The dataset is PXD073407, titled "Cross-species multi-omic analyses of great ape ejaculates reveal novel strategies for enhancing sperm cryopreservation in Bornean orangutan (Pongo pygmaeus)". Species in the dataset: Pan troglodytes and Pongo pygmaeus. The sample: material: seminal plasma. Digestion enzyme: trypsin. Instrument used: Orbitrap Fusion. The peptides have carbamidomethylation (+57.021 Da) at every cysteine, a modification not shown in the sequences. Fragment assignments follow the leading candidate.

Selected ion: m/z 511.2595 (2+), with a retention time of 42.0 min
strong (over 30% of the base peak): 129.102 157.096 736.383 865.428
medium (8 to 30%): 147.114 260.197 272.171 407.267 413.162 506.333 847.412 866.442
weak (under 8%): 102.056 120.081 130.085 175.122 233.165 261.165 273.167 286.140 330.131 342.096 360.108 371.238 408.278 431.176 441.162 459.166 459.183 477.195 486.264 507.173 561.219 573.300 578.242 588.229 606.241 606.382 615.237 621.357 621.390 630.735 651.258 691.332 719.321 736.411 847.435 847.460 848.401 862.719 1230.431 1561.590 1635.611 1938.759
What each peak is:
| m/z | ion |
|---|---|
| 147.114 | y1 |
| 260.197 | y2 |
| 407.267 | y3 |
| 506.333 | y4 |
| 621.357 | y5 |
| 736.383 | y6 |
| 865.428 | y7 |
| 157.096 | b2 |
| 286.140 | b3 |
| 130.085 | y1-17 |
| 847.412 | y7-18 |
| 848.401 | y7-17 |
| 129.102 | a2 |
| 330.131 | internal DDV |
| 477.195 | internal DDVF |
| 102.056 | immonium E |
| 120.081 | immonium F |
What it could be:
1. GVEDDVFIK (confidence 99%)
Mods: none | Bond coverage: 7 of 8 | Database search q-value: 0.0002 | Precursor neutral mass: 1020.504 Da